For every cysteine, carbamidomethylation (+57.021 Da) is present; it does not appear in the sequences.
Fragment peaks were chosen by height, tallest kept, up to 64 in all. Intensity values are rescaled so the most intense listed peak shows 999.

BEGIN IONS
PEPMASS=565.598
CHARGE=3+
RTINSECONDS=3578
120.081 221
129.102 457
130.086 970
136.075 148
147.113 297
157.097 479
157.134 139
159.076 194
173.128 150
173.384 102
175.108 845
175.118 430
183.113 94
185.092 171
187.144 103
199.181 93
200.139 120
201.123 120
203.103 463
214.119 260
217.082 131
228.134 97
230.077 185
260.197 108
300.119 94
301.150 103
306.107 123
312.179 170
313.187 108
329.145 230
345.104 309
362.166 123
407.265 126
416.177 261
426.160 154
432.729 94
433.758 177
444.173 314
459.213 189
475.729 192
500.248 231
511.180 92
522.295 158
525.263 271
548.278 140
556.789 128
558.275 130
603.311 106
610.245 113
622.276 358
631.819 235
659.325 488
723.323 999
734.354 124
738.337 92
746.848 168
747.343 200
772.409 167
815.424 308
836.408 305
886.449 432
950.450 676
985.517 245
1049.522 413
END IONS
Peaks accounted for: 129.10 -> GV-CO internal, 136.08 -> immonium Y, 157.10 -> GV internal, 175.11 -> a2, 175.12 -> y1, 185.09 -> b2-H2O, 200.14 -> NI-CO internal, 203.10 -> b2, 214.12 -> VN internal, 217.08 -> TD internal, 228.13 -> NI internal, 230.08 -> DGG internal, 300.12 -> b3-H2O, 312.18 -> y2, 313.19 -> VVN internal, 329.15 -> DGGV internal, 345.10 -> DDGG internal, 362.17 -> y5++, 459.21 -> y3, 475.73 -> y7++, 525.26 -> y8++, 558.28 -> y4-CH4SO, 603.31 -> y10++, 622.28 -> y4, 631.82 -> y11++, 659.33 -> y5-CH4SO, 723.32 -> y5, 738.34 -> y13-NH3++, 746.85 -> y13++, 747.34 -> y13++ isotope, 772.41 -> y6-CH4SO, 836.41 -> y6, 886.45 -> y7-CH4SO, 950.45 -> y7, 985.52 -> y8-CH4SO, 1049.52 -> y8
Putative IDs:
* TTDDGGVVNITYM[Oxidation]HR 0.99
Formula: C70H111N21O26S; Calculated mass: 1693.7730 Da; Explained intensity: 67%; Backbone bonds with an ion: 11 of 14; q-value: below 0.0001; Neutral mass: 1693.772 Da

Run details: Fecal microbes isolated by differential centrifugation; triflic acid protein extraction, reduction, alkylation, trypsin digestion (or FP-probe streptavidin enrichment); C18 desalting; 4 h nano C18 gradient; Orbitrap Fusion DDA, MS1 120K, MS2 30K. enzyme=trypsin. Fragmentation by HCD; spectra measured on Orbitrap Fusion.